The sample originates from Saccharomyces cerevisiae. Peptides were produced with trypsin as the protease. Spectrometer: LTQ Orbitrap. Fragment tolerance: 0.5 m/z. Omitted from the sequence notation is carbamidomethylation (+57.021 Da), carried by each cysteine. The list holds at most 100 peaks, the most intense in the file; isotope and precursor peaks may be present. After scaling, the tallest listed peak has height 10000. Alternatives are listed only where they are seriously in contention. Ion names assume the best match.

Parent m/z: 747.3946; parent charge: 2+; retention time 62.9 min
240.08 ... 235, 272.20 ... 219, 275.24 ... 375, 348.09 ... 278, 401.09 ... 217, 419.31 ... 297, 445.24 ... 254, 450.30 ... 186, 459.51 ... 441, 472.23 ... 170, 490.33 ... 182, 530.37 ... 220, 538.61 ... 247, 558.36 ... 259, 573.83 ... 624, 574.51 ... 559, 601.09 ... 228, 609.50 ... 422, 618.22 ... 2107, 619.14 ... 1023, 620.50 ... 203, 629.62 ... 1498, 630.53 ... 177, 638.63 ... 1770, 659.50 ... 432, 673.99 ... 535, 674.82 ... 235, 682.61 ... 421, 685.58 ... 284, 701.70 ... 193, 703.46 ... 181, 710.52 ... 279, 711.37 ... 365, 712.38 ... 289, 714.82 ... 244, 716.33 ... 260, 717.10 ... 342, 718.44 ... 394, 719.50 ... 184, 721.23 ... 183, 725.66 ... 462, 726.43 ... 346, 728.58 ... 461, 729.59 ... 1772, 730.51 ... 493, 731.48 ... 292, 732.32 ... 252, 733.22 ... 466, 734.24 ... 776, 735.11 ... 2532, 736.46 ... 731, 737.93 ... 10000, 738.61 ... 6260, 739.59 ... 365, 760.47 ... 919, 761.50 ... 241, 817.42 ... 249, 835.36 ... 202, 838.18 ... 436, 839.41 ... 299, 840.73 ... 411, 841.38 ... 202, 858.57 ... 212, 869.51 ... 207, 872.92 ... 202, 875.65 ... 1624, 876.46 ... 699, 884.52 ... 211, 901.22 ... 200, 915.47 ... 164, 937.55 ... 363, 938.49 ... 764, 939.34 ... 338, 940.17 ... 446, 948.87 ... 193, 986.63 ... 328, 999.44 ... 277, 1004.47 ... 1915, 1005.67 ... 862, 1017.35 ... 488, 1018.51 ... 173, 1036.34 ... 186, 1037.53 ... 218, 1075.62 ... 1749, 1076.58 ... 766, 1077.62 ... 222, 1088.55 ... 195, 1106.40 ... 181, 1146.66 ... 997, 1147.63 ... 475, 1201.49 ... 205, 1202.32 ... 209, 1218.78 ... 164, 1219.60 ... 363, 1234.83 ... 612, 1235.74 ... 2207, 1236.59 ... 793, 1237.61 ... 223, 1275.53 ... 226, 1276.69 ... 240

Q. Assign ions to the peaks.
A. 275.24 y2, 558.36 y5, 659.50 y6, 760.47 y7, 875.65 y8, 1004.47 y9, 1075.62 y10, 1146.66 y11, 638.63 y12^2+, 348.09 b3, 419.31 b4, 734.24 b7, 835.36 b8, 1219.60 b12, 858.57 y8-NH3, 401.09 b4-H2O, 472.23 b5-H2O, 716.33 b7-H2O, 1017.35 b10-H2O, 1201.49 b12-H2O, 737.93 precursor-H2O^2+, 761.50 y7 iso1, 876.46 y8 iso1, 1018.51 b10-H2O iso1, 1076.58 y10 iso1, 1147.63 y11 iso1

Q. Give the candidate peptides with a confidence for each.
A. FAEAAEDTTVAIKK
ID confidence: secure